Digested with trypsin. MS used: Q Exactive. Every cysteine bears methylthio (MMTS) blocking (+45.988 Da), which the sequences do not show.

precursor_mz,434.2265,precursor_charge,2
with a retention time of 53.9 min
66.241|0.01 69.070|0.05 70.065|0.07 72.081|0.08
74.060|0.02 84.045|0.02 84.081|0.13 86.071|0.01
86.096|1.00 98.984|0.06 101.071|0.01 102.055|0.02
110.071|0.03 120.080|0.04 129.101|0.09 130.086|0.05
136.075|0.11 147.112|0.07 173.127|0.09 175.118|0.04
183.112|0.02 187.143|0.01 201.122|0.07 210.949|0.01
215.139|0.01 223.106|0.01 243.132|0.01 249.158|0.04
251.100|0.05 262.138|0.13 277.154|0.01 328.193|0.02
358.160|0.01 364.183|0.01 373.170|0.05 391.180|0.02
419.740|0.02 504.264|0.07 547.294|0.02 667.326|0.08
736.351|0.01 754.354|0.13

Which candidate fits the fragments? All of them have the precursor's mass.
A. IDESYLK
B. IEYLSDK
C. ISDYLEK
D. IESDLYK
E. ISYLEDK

E, ISYLEDK.

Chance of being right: 99%
Fragment assignments:
Imm-E-H2O	84.045
Imm-K-NH3	84.081
Imm-L/I	86.096
Imm-E	102.055
y1-H2O	129.101
y1-NH3	130.086
Imm-Y	136.075
y1	147.112
a2	173.127
b2-H2O	183.112
b2	201.122
int(LE-CO)	215.139
int(SY-CO)	223.106
int(LE)	243.132
int(YL-CO)	249.158
int(SY)	251.100
y2	262.138
int(YL)	277.154
int(LED)	358.160
b3	364.183
y3-H2O	373.170
y3	391.180
y4	504.264
y5	667.326
y6-H2O	736.351
y6	754.354